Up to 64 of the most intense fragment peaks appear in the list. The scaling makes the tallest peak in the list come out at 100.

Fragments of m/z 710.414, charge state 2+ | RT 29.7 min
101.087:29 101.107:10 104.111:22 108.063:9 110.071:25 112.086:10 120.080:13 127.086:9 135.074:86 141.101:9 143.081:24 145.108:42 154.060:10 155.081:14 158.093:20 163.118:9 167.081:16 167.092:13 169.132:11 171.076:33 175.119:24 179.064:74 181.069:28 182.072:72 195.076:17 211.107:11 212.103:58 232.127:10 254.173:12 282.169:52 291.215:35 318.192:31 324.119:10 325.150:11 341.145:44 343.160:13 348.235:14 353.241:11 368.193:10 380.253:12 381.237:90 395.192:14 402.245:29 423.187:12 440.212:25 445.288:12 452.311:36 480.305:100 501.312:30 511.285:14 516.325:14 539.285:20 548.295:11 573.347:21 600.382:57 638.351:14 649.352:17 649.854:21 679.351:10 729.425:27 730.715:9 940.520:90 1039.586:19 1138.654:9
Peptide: [+144.1021]-HVVPNEVVVQR
P(correct): 99%
Calculated mass: 1418.8116 Da
Intensity explained: 49%
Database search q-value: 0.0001
Residues whose order the peaks leave open: P4-N5, V9-Q10
Peak labels: 175.119 is y1+ | 402.245 is y3+ | 501.312 is y4+ | 600.382 is y5+ | 729.425 is y6+ | 940.520 is y8+ | 1039.586 is y9+ | 1138.654 is y10+ | 282.169 is b1+ | 381.237 is b2+ | 480.305 is b3+ | 158.093 is y1-NH3+ | 254.173 is a1+ | 353.241 is a2+ | 452.311 is a3+ | 325.150 is int. NEV-H2O | 341.145 is int. PNE | 343.160 is int. NEV | 440.212 is int. VPNE | 539.285 is int. PNEVV | 638.351 is int. PNEVVV | 110.071 is imm. H | 112.086 is imm. R-NH3 | 145.108 is cleaved tag

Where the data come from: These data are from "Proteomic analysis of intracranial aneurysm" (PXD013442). Sample: Homo sapiens. Enzyme used for proteolysis: trypsin. Fragment spectra were generated by HCD and measured on LTQ Orbitrap.